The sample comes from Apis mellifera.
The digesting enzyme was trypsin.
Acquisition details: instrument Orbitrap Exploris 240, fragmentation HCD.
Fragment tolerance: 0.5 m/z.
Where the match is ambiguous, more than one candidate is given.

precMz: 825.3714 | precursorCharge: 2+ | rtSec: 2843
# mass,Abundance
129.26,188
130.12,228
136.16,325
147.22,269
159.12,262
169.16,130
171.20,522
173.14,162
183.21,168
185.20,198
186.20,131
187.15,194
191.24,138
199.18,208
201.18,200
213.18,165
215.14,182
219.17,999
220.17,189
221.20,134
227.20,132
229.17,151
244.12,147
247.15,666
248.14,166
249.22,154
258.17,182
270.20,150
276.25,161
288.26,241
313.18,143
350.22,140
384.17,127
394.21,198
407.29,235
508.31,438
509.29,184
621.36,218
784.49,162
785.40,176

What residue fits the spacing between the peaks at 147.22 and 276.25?
The spacing of 129.03 matches glutamate (E), whose residue mass is 129.04.

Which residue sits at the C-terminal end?
K, that is, lysine.

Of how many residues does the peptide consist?
13 residues long.

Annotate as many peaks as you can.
[(147.22, "y1"), (276.25, "y2"), (407.29, "y3"), (508.31, "y4"), (621.36, "y5"), (784.49, "y6"), (247.15, "b2"), (394.21, "b3"), (129.26, "y1-H2O"), (130.12, "y1-NH3"), (258.17, "y2-H2O"), (229.17, "b2-H2O"), (219.17, "a2"), (136.16, "Y immonium"), (159.12, "W immonium"), (509.29, "y4 13C")]

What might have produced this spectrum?
DMFANTWYITMEK (99%)

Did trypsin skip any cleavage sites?
It has none.

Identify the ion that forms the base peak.
Peak at m/z 219.17, assigned a2: the first 2 residues (DM), charge 1+, minus CO.

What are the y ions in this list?
y1, y2, y3, y4, y5 and y6.

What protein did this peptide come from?
Hemocytin isoform X1 (LOC411597, A0A7M7GRN2), residues 2640 to 2652.